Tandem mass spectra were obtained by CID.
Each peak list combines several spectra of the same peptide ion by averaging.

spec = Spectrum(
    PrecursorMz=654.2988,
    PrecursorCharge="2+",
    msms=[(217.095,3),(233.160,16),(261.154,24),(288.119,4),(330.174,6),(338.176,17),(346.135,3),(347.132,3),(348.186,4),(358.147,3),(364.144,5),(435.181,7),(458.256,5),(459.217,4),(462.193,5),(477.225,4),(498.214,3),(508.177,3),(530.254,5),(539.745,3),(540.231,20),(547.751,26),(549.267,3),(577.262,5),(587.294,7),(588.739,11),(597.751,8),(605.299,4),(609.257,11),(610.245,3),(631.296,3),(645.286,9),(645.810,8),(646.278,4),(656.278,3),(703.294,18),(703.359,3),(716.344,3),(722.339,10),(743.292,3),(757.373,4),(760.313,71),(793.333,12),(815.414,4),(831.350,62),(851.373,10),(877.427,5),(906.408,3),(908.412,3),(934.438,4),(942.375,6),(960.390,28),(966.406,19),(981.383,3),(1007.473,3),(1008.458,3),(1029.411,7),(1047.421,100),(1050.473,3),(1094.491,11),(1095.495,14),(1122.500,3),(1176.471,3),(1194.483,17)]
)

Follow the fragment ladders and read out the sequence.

The neutral mass calculated from the precursor m/z 654.2988 and charge 2+ is 1306.583 Da.

y ions: C-terminus first, starting mass water plus a proton (19.018):
y2 338.176: +319.158 = a gap (could be R + Y, in either order)
y4 540.231: +202.055 = a gap (could be D + S, in either order)
y5 703.294: +163.063 = Y
y6 760.313: +57.019 = G
y7 831.350: +71.037 = A
y8 960.390: +129.040 = E
y9 1047.421: +87.031 = S
y10 1194.483: +147.062 = F
Step from the last y ion to MH+: 113.11 = L/I

In the b series, reading runs from the N-terminus and begins at a proton (1.007):
b2 261.154: +260.147 = a gap (could be F + L/I, in either order)
b3 348.186: +87.032 = S
b4 477.225: +129.039 = E

These singly charged ions give only part of the sequence: LFSEAGY<202.055><319.158>. L is written for L/I.

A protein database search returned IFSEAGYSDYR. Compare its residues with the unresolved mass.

202.055 Da is SD, whose residues add up to 202.059.
319.158 Da is YR, whose residues add up to 319.164.
Whole peptide: calculated 1306.583 Da, measured 1306.583.

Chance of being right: 99%
What each peak is:
m/z 1047.421: y9
m/z 760.313: y6
m/z 831.350: y7
m/z 960.390: y8
m/z 261.154: b2
m/z 540.231: y4
m/z 703.294: y5
m/z 1194.483: y10
m/z 338.176: y2
m/z 233.160: a2
m/z 588.739: y10-H2O++
m/z 645.286: parent-H2O++
m/z 597.751: y10++
m/z 435.181: FSEA internal
m/z 1029.411: y9-H2O
m/z 942.375: y8-H2O
m/z 330.174: b3-H2O
m/z 530.254: b5-H2O
m/z 364.144: FSE internal
m/z 477.225: b4
m/z 348.186: b3
m/z 459.217: b4-H2O
m/z 288.119: SEA internal
m/z 1176.471: y10-H2O
m/z 743.292: y6-NH3
m/z 346.135: FSE-H2O internal